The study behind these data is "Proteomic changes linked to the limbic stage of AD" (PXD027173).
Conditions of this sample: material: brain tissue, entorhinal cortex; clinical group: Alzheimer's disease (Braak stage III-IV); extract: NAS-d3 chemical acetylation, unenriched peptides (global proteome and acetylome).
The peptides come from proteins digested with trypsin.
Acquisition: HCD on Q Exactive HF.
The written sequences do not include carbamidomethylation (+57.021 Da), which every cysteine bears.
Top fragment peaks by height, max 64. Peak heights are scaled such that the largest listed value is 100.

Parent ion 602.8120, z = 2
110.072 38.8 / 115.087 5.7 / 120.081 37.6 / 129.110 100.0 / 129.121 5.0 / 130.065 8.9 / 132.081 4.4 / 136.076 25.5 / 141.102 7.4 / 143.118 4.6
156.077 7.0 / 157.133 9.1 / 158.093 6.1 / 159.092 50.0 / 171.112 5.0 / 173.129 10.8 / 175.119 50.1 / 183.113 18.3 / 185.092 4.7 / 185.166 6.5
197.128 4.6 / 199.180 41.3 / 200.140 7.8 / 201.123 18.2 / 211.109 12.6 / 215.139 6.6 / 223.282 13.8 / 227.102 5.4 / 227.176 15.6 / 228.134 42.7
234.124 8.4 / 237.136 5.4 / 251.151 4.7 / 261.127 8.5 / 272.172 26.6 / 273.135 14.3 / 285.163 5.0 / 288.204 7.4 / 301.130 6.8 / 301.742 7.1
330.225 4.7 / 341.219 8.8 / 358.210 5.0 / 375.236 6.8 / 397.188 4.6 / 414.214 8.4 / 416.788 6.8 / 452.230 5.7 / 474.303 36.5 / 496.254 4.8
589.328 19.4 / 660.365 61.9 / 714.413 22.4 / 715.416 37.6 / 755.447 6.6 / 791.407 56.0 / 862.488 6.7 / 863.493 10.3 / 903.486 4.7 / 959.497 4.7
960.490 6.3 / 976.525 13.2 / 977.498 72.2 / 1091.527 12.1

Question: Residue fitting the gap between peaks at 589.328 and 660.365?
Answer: The match is alanine (A): gap 71.037, residue mass 71.037.

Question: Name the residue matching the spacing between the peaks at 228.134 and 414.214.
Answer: The step is 186.080; tryptophan (W) has residue mass 186.079 and matches it.

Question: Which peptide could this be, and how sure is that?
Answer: INWMADVSLR
Confidence: 0.99
Also possible: none found

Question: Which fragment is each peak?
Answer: 158.093 (y1-NH3), 159.092 (immonium W), 173.129 (internal SL-CO), 175.119 (y1), 183.113 (internal SL-H2O), 200.140 (a2), 201.123 (internal SL), 211.109 (b2-NH3), 228.134 (b2), 273.135 (internal NW-CO), 288.204 (y2), 301.130 (internal NW), 358.210 (y3-NH3), 375.236 (y3), 397.188 (b3-NH3), 414.214 (b3), 474.303 (y4), 589.328 (y5), 660.365 (y6), 791.407 (y7), 977.498 (y8), 1091.527 (y9)

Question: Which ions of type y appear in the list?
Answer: y1, y2, y3, y4, y5, y6, y7, y8 and y9.

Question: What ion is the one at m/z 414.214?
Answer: At m/z 414.214: b3, corresponding to the first 3 residues (INW), charge 1+.

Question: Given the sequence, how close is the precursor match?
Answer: m/z calculated: 602.8108. Resulting error: +2.0 ppm.